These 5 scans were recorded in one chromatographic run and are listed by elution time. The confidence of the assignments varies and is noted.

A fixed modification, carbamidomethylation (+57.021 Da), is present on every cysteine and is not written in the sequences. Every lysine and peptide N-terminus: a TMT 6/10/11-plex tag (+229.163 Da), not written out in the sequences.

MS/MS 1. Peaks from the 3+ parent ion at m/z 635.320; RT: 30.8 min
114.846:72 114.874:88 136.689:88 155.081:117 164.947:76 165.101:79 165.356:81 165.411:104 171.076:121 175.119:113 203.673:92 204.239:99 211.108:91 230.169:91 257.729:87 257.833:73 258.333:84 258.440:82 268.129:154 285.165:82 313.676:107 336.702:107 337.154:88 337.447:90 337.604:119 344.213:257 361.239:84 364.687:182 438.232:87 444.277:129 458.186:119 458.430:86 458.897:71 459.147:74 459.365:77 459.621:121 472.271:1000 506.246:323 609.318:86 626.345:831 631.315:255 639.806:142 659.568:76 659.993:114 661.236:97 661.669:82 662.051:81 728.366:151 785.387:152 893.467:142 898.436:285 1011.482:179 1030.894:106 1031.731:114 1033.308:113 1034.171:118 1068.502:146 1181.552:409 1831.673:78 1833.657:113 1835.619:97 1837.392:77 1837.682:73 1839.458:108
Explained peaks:
mz,ion
155.08,internal PG
171.08,internal P(+15.99)G
175.12,y_1
211.11,internal PP(+15.99)
230.17,intact tag
268.13,internal GPP(+15.99)
285.17,y_3-H2O
344.21,b_1
364.69,y_8²⁺
444.28,a_2
472.27,b_2
506.25,y_11²⁺
609.32,b_4-NH3
626.35,b_4
631.32,y_7
639.81,y_14²⁺
728.37,y_8
785.39,y_9
893.47,b_7
898.44,y_10
1011.48,y_11
1068.50,y_12
1181.55,y_13
Candidate: NQPGPP(+15.99)GP(+15.99)P(+15.99)GPP(+15.99)GSAGAR
How sure: 75%
Competing matches: anything else (confidence 25%)

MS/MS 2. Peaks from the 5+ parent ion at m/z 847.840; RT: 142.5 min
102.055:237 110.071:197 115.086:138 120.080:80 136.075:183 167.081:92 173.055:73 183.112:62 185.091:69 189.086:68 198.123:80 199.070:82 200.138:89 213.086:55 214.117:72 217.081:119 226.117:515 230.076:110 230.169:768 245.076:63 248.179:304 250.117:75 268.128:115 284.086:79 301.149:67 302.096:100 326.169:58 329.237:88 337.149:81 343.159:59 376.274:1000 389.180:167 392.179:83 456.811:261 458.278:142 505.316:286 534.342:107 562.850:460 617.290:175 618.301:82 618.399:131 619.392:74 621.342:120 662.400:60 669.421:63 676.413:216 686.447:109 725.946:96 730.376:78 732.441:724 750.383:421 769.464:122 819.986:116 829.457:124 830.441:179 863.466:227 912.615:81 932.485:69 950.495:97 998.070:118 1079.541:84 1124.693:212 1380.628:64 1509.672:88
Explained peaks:
mz,ion
102.06,Imm-E
136.08,Imm-Y
167.08,internal PS-H2O
173.06,internal GD
185.09,internal PS
189.09,internal ST
198.12,internal PQ-CO
199.07,internal SE-H2O
213.09,internal PD
214.12,internal VN
217.08,internal SE
226.12,internal PQ
230.17,intact tag
245.08,internal DE
284.09,internal EGD-H2O
301.15,internal SVN
302.10,internal EGD
326.17,internal DLP
329.24,b_1
376.27,y_1
389.18,internal PQY
392.18,internal YLD
456.81,y_6²⁺
458.28,b_2
505.32,y_7-H2O²⁺
562.85,y_8²⁺
617.29,internal PQYLD
619.39,y_9²⁺
621.34,b_3
669.42,y_4-NH3
676.41,y_10²⁺
686.45,y_4
725.95,y_11²⁺
730.38,internal PQYLDL
750.38,b_4
769.46,y_12²⁺
819.99,y_13²⁺
863.47,b_5
912.62,y_6
932.49,b_6-H2O
950.50,b_6
998.07,y_17²⁺
1079.54,b_7
1124.69,y_8
1380.63,b_10
1509.67,b_11
Candidate: VEYELSEEGDEPQYLDLPSTATSVNIPDLLPGRK picked at isotope +2
How sure: 90%
Competing matches: VEYELSEEGDEPQ(+0.98)YLDLPSTATSVNIPDLLPGRK picked at isotope +1 (confidence 10%)
Either deamidation, or the instrument picked a heavier isotope.
Bond coverage: 19 of 33
Order taken from the database: E8-D10, P12-L17, P18-A21, P27-D28, P31-R33

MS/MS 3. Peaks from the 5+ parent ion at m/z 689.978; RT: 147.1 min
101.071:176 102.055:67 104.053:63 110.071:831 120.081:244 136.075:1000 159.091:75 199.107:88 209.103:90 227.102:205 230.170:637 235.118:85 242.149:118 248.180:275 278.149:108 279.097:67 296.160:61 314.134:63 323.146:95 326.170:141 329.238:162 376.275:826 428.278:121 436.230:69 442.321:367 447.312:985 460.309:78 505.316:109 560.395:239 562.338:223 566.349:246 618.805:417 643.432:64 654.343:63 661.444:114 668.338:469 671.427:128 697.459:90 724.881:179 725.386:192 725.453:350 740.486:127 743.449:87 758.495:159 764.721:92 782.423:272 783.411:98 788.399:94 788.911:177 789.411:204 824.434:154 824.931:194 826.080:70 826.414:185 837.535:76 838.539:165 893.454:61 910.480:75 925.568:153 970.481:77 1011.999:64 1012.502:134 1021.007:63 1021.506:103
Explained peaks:
mz,ion
101.07,Imm-Q
102.06,Imm-E
104.05,Imm-M
110.07,Imm-H
120.08,Imm-F
136.08,Imm-Y
199.11,internal PT
209.10,internal HA
230.17,intact tag
242.15,internal IQ
278.15,internal PPT-H2O
296.16,internal PPT
323.15,internal HAN
376.28,y_1
428.28,y_6²⁺
436.23,internal LHAN
447.31,y_2
560.40,y_3
618.81,b_8²⁺
643.43,y_4-H2O
661.44,y_4
668.34,b_9²⁺
724.88,b_10²⁺
725.39,b_10²⁺ M+1
740.49,y_5-H2O
758.50,y_5
788.91,b_11²⁺
789.41,b_11²⁺ M+1
824.43,b_12²⁺
824.93,b_12²⁺ M+1
826.08,b_19³⁺
826.41,b_19³⁺ M+1
837.54,y_6-H2O
838.54,y_6-H2O M+1
970.48,b_14²⁺
1012.00,b_15-H2O²⁺
1012.50,b_15-H2O²⁺ M+1
1021.01,b_15²⁺
1021.51,b_15²⁺ M+1
Candidate: QRPMFMSEVIQAYETLHANLPPTLAK picked at isotope +2
How sure: 98%
Competing matches: none
Bond coverage: 14 of 25
Order taken from the database: Q1-E8, Y13-E14, L16-N19

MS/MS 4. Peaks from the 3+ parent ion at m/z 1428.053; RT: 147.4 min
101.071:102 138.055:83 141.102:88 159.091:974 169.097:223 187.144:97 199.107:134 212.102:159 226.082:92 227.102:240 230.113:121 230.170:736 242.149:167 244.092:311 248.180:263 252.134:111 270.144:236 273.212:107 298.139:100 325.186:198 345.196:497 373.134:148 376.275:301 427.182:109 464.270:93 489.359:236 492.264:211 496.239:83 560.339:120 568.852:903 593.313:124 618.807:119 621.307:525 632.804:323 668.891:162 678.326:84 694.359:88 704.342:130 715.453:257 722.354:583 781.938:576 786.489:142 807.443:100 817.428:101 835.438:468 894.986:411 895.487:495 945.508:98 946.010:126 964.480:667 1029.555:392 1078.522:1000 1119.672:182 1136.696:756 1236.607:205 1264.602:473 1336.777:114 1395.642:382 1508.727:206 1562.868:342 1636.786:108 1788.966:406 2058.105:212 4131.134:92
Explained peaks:
mz,ion
101.07,Imm-Q
141.10,internal PA-CO
159.09,Imm-W
169.10,internal PA
199.11,internal TP
212.10,internal QT-H2O
226.08,internal EN-H2O
227.10,internal EP
230.11,internal QT
230.17,intact tag
242.15,internal LQ
244.09,internal EN
252.13,internal PAT-H2O
270.14,internal PAT
298.14,internal EPA
345.20,b_1
373.13,internal NEE
376.28,y_1
427.18,internal EEPA
464.27,a_2
489.36,y_2
492.26,b_2
496.24,internal PATPE
560.34,y_8-NH3²⁺
568.85,y_8²⁺
593.31,a_3
621.31,b_3
668.89,y_10²⁺
694.36,a_4
704.34,b_4-H2O
715.45,y_4
722.35,b_4
781.94,y_12²⁺
786.49,y_5
807.44,a_5
817.43,b_5-H2O
835.44,b_5
894.99,y_14²⁺
895.49,y_14²⁺ M+1
945.51,y_15²⁺
946.01,y_15²⁺ M+1
964.48,b_6
1029.56,y_17²⁺
1078.52,b_7
1119.67,y_8-NH3
1136.70,y_8
1236.61,a_8
1264.60,b_8
1336.78,y_10
1395.64,b_9
1508.73,b_10
1562.87,y_12
1636.79,b_11
1788.97,y_14
2058.11,y_17
Candidate: DFETLENWMLQTLNEEPATPEPEAEPPRAPELK picked at isotope +2
How sure: 95%
Competing matches: none
Bond coverage: 21 of 32
Order taken from the database: T12-E16, P17-A18, P20-E21, P22-E23, A24-E25, P26-R28, P30-E31

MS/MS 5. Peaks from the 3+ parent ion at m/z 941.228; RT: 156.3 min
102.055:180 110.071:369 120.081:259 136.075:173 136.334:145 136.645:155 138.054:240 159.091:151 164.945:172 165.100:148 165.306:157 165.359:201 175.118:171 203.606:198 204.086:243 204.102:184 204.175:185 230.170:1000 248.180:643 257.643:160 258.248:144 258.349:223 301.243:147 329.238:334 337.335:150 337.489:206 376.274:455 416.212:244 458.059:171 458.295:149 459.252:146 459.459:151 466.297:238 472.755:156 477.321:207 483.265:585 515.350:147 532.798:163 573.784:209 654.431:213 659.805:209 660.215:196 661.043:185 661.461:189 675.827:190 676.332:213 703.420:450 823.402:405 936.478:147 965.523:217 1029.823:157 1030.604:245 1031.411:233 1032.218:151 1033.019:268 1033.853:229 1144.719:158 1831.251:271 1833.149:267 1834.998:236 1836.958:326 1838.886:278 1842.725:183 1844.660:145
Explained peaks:
mz,ion
102.06,Imm-E
110.07,Imm-H
230.17,intact tag
301.24,a_1
329.24,b_1
376.27,y_1
466.30,b_2
483.27,b_7²⁺
515.35,y_7²⁺
532.80,b_8²⁺
965.52,b_7
1144.72,y_8
Candidate: VHAELADVLTEAVVDSILAIRK picked at isotope +1
How sure: 80%
Competing matches: anything else (confidence 20%)

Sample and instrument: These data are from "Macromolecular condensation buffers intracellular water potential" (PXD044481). Species: Mus musculus. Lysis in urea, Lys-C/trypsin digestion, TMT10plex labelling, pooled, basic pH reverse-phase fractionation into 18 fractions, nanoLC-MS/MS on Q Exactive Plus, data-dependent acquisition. Conditions of this sample: material: primary lung fibroblasts; tmt channels: control, hypoosmotic, hyperosmotic, low temperature, high temperature (duplicates) mixed in one run. The digesting enzyme was trypsin. Which fragmentation method? HCD.